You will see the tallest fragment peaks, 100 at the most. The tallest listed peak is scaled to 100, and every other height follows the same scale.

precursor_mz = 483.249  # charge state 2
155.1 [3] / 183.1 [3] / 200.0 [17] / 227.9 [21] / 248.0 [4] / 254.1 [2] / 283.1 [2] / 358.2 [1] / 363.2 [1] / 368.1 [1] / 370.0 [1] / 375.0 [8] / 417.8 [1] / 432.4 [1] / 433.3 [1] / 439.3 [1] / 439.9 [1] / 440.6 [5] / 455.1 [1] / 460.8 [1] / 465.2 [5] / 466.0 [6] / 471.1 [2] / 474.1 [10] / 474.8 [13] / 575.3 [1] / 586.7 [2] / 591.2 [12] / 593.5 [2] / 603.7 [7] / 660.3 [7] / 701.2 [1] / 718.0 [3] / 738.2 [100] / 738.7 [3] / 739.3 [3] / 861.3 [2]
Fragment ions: a2 200.0; b2 227.9; y2 248.0; b3 375.0; precursor-H2O^2 474.1; y5 591.2; b6 718.0; y6 738.2
Leading candidate: NIFIDDTK (0.95)
Molecular formula: C43H68N10O15; Monoisotopic mass: 964.4866 Da; Backbone bonds with an ion: 3 of 7; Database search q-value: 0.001; Protein: Elongation factor 2 (fusA, Q9HM85); Organism: Halobacterium salinarum; Measured neutral mass: 964.483 Da; Residues the ladder does not order: N1-I2, I4-D6, T7-K8

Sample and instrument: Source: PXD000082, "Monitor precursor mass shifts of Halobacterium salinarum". Species listed for the study: Halobacterium salinarum and Homo sapiens. Sample details: strain: NRC-1; material: gas vesicle-depleted cell lysate; medium: complex Halobacterium medium with trace metals (CM+). Enzyme: trypsin. Fragmentation was carried out by CID, with LTQ Orbitrap as the instrument. Expect fragment mass errors of up to 0.5 m/z.